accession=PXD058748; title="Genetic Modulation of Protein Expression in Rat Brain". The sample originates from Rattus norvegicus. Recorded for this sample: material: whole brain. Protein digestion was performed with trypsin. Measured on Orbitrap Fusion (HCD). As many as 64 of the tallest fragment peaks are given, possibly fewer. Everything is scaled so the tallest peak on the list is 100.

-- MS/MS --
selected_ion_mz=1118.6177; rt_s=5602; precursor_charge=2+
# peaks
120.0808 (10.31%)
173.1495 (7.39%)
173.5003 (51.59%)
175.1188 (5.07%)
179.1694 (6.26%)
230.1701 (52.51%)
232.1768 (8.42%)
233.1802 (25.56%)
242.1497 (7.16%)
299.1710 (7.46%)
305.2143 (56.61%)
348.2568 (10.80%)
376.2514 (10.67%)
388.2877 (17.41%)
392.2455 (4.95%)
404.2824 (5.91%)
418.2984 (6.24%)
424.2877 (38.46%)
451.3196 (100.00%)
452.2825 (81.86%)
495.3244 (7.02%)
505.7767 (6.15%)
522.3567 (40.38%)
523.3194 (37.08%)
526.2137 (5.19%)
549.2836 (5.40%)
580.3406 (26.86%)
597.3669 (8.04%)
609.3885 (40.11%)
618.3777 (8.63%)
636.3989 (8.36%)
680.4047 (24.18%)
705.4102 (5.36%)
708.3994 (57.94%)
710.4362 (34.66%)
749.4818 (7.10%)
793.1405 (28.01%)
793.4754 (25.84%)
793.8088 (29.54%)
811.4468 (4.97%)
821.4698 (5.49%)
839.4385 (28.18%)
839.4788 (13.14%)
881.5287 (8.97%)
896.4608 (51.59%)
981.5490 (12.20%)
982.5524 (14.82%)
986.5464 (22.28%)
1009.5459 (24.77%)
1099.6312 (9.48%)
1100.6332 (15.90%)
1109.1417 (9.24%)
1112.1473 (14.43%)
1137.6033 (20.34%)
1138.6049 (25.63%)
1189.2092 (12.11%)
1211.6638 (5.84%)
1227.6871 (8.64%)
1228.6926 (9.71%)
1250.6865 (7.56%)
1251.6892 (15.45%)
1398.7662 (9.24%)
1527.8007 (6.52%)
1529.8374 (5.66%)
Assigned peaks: 451.32 [y1], 452.28 [b1], 708.40 [b4], 305.21 [cleaved tag], 896.46 [b6], 522.36 [y2], 609.39 [y3], 424.29 [a1], 523.32 [b2], 710.44 [y4], 839.44 [b5], 580.34 [b3], 1138.60 [b8 iso1], 1009.55 [b7], 680.40 [a4], 986.55 [y6], 1137.60 [b8], 982.55 [a7 iso1], 839.48 [y5], 981.55 [a7], 120.08 [imm F], 1228.69 [y8 iso1], 1099.63 [y7], 1227.69 [y8], 1250.69 [b9], 299.17 [int GIQ], 242.15 [int IQ], 495.32 [a2], 821.47 [y5-18], 811.45 [a5]
Hits:
1. [+304.2071]-FAGQMGIQLFETSAK[+304.2071]	99%
Mods: a TMTpro tag on the N-terminus and a TMTpro tag on K15
Monoisotopic mass: 2235.2219 Da
Matched intensity: 65%
Cleavages seen: 14 of 14
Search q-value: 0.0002